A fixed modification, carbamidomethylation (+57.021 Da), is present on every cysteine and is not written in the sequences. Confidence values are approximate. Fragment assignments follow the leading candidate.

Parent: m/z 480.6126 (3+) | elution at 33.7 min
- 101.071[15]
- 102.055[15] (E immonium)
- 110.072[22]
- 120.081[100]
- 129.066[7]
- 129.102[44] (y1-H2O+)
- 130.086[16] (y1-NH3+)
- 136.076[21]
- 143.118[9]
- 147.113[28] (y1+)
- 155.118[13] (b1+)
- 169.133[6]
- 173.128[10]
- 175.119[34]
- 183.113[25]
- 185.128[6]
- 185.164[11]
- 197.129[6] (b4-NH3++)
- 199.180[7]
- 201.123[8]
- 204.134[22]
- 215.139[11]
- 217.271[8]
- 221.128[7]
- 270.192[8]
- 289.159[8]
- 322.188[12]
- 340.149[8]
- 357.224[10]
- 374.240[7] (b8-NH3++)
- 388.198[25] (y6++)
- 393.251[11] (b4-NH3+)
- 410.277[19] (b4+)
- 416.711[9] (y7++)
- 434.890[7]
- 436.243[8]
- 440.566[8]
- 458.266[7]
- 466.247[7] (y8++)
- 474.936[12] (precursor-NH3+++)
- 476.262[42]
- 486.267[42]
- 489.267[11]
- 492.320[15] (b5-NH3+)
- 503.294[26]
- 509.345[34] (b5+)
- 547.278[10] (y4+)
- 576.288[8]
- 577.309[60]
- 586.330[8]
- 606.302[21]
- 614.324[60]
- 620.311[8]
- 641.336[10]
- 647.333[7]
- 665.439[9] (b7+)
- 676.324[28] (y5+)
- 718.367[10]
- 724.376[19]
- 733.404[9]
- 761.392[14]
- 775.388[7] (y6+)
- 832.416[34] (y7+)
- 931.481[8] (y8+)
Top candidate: [Delta:H(2)C(2)]-KGVVVVGVEDREK
Assignment confidence: fair
Neutral mass: 1438.816 Da

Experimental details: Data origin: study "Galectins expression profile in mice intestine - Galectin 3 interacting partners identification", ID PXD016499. Sample source (organism): Mus musculus. Sample conditions: strain: C57BL/6; material: jejunum enterocytes. Digestion was done with trypsin. Precursor fragmentation: HCD.